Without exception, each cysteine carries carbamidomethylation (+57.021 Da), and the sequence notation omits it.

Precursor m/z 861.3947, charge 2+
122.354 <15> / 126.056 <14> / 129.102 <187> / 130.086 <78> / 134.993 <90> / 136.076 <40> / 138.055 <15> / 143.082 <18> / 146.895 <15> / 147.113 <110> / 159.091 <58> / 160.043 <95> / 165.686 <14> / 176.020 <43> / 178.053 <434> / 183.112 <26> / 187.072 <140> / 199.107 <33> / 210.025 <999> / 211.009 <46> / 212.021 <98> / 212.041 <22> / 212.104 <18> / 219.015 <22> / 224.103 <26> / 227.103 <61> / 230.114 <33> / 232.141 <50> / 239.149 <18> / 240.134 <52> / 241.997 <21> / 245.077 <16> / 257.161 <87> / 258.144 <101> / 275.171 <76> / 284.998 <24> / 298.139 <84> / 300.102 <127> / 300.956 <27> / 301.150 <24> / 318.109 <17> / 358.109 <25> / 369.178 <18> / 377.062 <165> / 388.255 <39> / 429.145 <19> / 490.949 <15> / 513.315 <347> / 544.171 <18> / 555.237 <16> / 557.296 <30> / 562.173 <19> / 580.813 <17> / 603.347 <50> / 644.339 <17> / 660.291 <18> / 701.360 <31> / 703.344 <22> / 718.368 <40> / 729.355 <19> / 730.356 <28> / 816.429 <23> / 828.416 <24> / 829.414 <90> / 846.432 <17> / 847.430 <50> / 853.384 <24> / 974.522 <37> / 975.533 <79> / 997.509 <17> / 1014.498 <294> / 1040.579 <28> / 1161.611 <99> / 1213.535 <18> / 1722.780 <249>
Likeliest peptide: EGMEDWKQDSQLQK, confident, 99%
Mods: none; Formula: C72H112N20O27S; Monoisotopic mass: 1720.7726 Da; Cleavages seen: 10 of 13; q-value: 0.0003; Source protein: Zinc-alpha-2-glycoprotein (AZGP1, P25311); Location: 78-91; Protein's organism: Homo sapiens; Peptide ends: one end was not made by the enzyme
Fragment matches:
y_1-H2O	129.102
y_1-NH3	130.086
y_1	147.113
imm. W	159.091
b_2	187.072
y_2-H2O	257.161
y_2-NH3	258.144
y_2	275.171
b_3-H2O	300.102
b_3	318.109
y_3	388.255
b_4-H2O	429.145
b_5-H2O	544.171
b_5	562.173
y_9(2+)	580.813
y_5	603.347
y_6	718.368
y_7-H2O	828.416
y_7-NH3	829.414
y_7	846.432
y_8	974.522

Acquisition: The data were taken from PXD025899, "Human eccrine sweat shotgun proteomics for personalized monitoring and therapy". The sample material stems from Homo sapiens. Conditions of this sample: material: eccrine sweat; clinical group: healthy. Digestion of the proteins employed trypsin. Instrument = Q Exactive Plus. The software merged each recognised isotope cluster into one peak at charge 1.